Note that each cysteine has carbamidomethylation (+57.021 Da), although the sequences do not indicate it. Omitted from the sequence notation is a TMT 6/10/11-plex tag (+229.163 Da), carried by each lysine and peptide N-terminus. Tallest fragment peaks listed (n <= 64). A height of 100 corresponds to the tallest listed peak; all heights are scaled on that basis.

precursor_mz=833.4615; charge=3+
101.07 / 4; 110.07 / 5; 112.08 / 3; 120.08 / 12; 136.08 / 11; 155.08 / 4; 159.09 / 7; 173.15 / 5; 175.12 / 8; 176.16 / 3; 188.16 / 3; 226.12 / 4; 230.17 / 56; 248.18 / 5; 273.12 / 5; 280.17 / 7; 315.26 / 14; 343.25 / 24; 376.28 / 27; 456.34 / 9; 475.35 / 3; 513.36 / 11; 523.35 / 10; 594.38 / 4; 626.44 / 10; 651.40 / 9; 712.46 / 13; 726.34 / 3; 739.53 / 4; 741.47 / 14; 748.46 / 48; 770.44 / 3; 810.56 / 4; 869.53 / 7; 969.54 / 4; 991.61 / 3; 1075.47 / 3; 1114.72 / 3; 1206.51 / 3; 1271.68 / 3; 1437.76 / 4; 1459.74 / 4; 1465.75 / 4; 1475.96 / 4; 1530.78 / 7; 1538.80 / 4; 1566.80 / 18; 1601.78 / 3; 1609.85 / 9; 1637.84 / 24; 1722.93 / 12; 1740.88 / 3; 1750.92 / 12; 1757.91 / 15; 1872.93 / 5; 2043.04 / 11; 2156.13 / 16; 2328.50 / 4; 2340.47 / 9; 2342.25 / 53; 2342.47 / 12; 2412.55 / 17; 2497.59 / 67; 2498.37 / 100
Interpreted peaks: 376.28 [y1], 523.35 [y2], 594.38 [y3], 651.40 [y4], 748.46 [y5], 1271.68 [y10], 1459.74 [y12], 1530.78 [y13], 1757.91 [y15], 1872.93 [y16], 2043.04 [y18], 2156.13 [y19], 343.25 [b1], 456.34 [b2], 513.36 [b3], 626.44 [b4], 741.47 [b5], 869.53 [b6], 1465.75 [b12], 1566.80 [b13], 1637.84 [b14], 1750.92 [b15], 1740.88 [y15-NH3], 315.26 [a1], 1437.76 [a12], 1538.80 [a13], 1609.85 [a14], 1722.93 [a15], 2498.37 [precursor], 155.08 [int PG], 226.12 [int PGA], 101.07 [imm. Q], 120.08 [imm. F], 230.17 [cleaved tag]
Proposed sequence: IIGLDQVAGMSETALPGAFK with a sodium ion in place of a proton (+21.982 Da) (unlocalised) (90%)
Source protein: Myosin-9 (MYH9, P35579); Taxon: Homo sapiens; Neutral mass: 2497.363 Da

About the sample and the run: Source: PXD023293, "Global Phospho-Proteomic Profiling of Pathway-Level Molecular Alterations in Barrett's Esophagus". The sample analysed here came from Homo sapiens. Cleavage enzyme: trypsin. Instrument | Q Exactive HF-X. Processing: isotope clusters collapsed and converted to charge 1; other peaks left as measured.